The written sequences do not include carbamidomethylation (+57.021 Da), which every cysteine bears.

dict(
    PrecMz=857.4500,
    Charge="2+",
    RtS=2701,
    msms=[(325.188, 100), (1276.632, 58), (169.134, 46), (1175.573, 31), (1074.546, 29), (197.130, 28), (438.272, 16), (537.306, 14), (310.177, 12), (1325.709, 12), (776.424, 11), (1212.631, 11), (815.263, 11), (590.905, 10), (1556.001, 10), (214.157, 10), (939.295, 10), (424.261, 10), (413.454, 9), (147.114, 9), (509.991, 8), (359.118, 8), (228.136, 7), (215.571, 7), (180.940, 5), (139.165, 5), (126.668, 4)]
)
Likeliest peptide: PVQLTTYAM(ox)GVNIYK, probability 0.99
Elemental formula: C78H124N18O23S; Theoretical neutral mass: 1712.8807 Da; Error: +2.7 ppm; Protein: Large ribosomal subunit protein mL54 (MRPL54, Q6P161); Protein positions: 65-79; Precursor neutral mass: 1712.885 Da; Order taken from the database: P1-V2, Y7-V11, N12-I13
Ion assignments:
  147.114 y(1)
  310.177 y(2)
  537.306 y(4)
  1074.546 y(9)
  1175.573 y(10)
  1276.632 y(11)
  197.130 b(2)
  325.188 b(3)
  438.272 b(4)
  1212.631 y(11)-CH4SO
  1325.709 y(12)-CH4SO
  169.134 a(2)
  228.136 internal VQ

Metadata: The sample was prepared from Homo sapiens. Peptide fragmentation: HCD.